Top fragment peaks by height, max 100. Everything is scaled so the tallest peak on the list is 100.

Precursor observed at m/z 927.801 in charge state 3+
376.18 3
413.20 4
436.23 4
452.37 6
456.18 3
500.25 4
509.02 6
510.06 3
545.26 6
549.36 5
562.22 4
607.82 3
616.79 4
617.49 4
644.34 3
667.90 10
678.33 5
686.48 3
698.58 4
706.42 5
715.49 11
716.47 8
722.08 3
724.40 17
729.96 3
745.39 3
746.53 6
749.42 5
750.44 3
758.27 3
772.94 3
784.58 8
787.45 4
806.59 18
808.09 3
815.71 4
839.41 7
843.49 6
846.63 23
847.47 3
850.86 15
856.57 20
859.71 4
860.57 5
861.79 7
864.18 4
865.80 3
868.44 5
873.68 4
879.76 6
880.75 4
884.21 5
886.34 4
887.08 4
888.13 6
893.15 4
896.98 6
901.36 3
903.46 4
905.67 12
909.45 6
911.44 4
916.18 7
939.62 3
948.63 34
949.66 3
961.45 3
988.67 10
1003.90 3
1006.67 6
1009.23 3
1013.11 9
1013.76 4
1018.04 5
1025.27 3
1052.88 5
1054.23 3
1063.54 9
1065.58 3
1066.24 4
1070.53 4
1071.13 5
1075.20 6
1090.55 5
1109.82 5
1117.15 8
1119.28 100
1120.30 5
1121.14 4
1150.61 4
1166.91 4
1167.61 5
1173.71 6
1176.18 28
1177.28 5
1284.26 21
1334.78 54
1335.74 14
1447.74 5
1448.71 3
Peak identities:
436.23 → y3 +NFR
549.36 → y4 +L
806.59 → y6 +QE
905.67 → y7 +V
1006.67 → y8 +T
1063.54 → y9 +G
1150.61 → y10 +S
667.90 → y12 2+ +PS
846.63 → y13 2+ +K[+229.1629]
948.63 → y15 2+ +GF
1013.11 → y16 2+ +E
1119.28 → y18 2+ +PD
1176.18 → y19 2+ +N
1284.26 → y21 2+ +SE
856.57 → y21 3+
545.26 → b5
886.34 → b8 +PDE
1090.55 → b10 +GF
1447.74 → b11 +K[+229.1629]
724.40 → b11 2+
1117.15 → b19 2+
715.49 → b11-H2O 2+
988.67 → b17 2+ or y8-H2O
1334.78 → y12 or y22 2+
1448.71 → b11 M+1
Peptide candidates:
1. ITSENPDEGFK[+229.1629]PSSGTVQELNFR (0.99)
Formula: C118[13C]4H190N31[15N]O42
Theoretical neutral mass: 2780.3820 Da

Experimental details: Organism of origin: Homo sapiens. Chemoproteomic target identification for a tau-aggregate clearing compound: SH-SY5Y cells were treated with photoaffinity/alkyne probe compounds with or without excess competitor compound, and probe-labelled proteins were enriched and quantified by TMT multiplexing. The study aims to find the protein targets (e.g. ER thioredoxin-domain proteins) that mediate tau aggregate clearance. Sample conditions: strain: SH-SY5Y; material: cell lysate; extract: streptavidin enrichment of probe-labelled proteins. The digestion used trypsin. Acquired on Orbitrap Fusion Lumos with CID. Fragment masses are of low resolution, good to about 0.5 m/z.